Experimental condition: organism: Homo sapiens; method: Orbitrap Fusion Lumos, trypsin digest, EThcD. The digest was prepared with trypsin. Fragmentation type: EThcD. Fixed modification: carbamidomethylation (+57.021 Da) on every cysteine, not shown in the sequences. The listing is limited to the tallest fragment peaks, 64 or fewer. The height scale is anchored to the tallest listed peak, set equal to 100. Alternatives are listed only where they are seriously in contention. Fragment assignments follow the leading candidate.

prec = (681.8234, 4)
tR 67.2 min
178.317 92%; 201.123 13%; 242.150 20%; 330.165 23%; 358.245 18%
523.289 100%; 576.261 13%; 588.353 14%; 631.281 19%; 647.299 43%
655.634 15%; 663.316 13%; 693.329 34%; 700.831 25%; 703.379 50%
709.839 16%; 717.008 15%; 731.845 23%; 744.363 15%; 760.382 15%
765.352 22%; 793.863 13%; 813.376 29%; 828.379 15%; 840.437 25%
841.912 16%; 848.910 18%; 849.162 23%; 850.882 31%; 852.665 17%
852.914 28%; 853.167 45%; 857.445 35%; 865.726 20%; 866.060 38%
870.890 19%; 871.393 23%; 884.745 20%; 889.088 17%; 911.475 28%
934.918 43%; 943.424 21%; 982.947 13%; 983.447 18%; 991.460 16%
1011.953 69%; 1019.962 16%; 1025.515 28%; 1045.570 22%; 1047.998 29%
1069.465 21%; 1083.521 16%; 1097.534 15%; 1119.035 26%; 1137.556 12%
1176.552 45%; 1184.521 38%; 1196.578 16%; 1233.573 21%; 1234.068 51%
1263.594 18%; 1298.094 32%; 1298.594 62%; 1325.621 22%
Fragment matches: y5 576.261, y6 647.299, y7 760.382, y18^2 1019.962, y22^3 828.379, z6 631.281, z7 744.363, z8 857.445, z11 1263.594, z12^2 700.831, z13^2 765.352, z14^2 793.863, z15^2 850.882, z17^2 943.424, z18^2 1011.953, z19^2 1069.465, z21^2 1184.521, b2 242.150, b17^2 982.947, b17^3 655.634, b18^3 693.329, b19^3 717.008, c3 358.245, c5 588.353, c6 703.379, c7 840.437, c8 911.475, c9 1025.515, c11 1196.578, c12 1325.621, c12^2 663.316, c13^2 731.845, c14^2 813.376, c15^2 870.890, c16^2 934.918, c17^2 991.460, c18^2 1047.998, c19^2 1083.521, c20^2 1119.035, c21^2 1176.552, c22^2 1233.573, c23^2 1298.094, c23^3 865.726, c23^3+i 866.060, c15^2+i 871.393, b17^2+i 983.447, c22^2+i 1234.068, c23^2+i 1298.594
Candidates, best first: {"IQVMVDHANNGEHYDQLIAADNEK": "very high"}
Chemical formula: C115H178N34O41S | Theoretical neutral mass: 2723.2609 Da | Precursor error: +1.3 ppm | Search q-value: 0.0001